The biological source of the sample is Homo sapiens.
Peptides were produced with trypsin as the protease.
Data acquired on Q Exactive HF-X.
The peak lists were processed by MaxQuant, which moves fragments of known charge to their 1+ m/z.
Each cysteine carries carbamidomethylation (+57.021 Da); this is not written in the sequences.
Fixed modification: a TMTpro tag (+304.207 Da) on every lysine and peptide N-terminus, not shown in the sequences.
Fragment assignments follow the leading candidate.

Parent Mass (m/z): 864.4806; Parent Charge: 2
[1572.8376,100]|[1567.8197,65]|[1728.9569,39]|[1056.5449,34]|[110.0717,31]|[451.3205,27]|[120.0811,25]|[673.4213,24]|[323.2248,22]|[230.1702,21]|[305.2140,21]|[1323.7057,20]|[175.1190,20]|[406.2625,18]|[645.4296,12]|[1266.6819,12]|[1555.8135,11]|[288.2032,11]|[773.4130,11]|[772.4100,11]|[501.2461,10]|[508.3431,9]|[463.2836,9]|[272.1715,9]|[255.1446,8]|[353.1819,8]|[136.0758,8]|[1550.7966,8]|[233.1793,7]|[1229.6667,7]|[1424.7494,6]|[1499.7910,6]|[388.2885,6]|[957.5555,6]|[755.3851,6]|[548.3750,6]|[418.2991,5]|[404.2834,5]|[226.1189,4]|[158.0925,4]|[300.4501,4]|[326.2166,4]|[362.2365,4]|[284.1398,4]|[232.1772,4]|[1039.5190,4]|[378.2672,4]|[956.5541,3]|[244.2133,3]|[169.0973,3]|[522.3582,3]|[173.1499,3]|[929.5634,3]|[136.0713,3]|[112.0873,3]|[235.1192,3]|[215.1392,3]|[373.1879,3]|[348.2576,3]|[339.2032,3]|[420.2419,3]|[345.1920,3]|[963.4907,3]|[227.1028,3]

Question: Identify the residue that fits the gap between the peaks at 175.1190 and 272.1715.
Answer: For a gap of 97.0525, the match is proline (P), with residue mass 97.0528.

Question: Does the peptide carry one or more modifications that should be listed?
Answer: None.

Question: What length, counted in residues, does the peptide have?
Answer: The peptide is 13 residues long.

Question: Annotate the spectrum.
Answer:
175.1190	y1 +R
272.1715	y2 +P
772.4100	y7
406.2625	b1 +T
463.2836	b2 +G
673.4213	b4 +PL
956.5541	b6 +PW
158.0925	y1-NH3
255.1446	y2-NH3
755.3851	y7-NH3
378.2672	a1
645.4296	a4
112.0873	imm(R-NH3)
120.0811	imm(F)
305.2140	whole tag

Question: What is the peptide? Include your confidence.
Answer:
  TGPLPWPAGFQPR - very high

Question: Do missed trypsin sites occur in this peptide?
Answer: None were missed.

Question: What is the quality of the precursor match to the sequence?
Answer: The m/z calculates to 864.4813, so the error is -0.8 ppm.